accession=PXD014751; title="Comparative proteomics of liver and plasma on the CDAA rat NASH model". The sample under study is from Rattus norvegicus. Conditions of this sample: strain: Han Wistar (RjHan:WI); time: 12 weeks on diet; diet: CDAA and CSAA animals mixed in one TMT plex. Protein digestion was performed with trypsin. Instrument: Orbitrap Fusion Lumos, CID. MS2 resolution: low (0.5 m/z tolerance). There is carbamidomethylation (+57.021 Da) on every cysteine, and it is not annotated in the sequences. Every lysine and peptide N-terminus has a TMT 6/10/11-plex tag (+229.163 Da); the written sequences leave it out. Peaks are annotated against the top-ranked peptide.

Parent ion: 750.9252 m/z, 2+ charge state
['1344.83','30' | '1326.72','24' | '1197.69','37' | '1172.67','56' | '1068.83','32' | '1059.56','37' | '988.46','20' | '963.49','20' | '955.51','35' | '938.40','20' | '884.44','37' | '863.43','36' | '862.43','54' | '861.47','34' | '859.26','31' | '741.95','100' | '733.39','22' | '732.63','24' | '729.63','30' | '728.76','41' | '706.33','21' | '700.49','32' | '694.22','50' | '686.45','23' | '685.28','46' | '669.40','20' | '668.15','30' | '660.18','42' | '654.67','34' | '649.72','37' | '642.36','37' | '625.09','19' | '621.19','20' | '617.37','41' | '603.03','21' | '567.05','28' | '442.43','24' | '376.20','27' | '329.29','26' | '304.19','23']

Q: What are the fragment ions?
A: y2 304.19 | b1 329.29 | b2 442.43 | y5 617.37 | b4 642.36 | parent-H2O²⁺ 741.95 | y7 859.26 | b6 884.44 | b7 955.51 | y8 988.46 | y9 1059.56 | b8 1068.83 | y10 1172.67 | b9 1197.69 | b10 1326.72

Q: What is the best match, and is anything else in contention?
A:
- VLAELEALEER (prob. 99%)

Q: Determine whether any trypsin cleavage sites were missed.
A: There are none.

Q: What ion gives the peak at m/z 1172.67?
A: Peak m/z 1172.67 -> y10: the last 10 residues (LAELEALEER), charge 1+.